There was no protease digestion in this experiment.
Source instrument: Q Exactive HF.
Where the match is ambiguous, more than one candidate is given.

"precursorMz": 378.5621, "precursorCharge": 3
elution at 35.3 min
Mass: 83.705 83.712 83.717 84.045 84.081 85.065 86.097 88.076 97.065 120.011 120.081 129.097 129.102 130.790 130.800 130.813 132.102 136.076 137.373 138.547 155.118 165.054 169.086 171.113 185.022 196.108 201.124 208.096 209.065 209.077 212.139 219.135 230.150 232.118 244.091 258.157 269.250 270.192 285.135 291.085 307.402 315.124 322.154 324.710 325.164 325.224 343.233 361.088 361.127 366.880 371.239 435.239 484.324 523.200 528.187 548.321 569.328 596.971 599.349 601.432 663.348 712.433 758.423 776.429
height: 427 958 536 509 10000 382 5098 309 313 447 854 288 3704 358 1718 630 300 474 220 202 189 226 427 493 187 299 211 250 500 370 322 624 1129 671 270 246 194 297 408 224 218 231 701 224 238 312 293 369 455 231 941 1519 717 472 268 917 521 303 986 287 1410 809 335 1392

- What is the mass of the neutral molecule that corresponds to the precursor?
  First m/z − 1.00728, then × 3: 1132.664 Da.

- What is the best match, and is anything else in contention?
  {"KTKIDIIRM[Oxidation]": "99%"}

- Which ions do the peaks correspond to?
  {"322.154": "y2+", "435.239": "y3+", "548.321": "y4+", "663.348": "y5+", "776.429": "y6+", "230.150": "b2+", "258.157": "y2-CH4SO+", "371.239": "y3-CH4SO+", "484.324": "y4-CH4SO+", "599.349": "y5-CH4SO+", "712.433": "y6-CH4SO+", "758.423": "y6-H2O+", "212.139": "b2-H2O+", "171.113": "b3-NH3++", "569.328": "b5-NH3+", "325.224": "TKI-H2O internal", "343.233": "TKI internal", "84.081": "imm. K-NH3", "86.097": "imm. L/I"}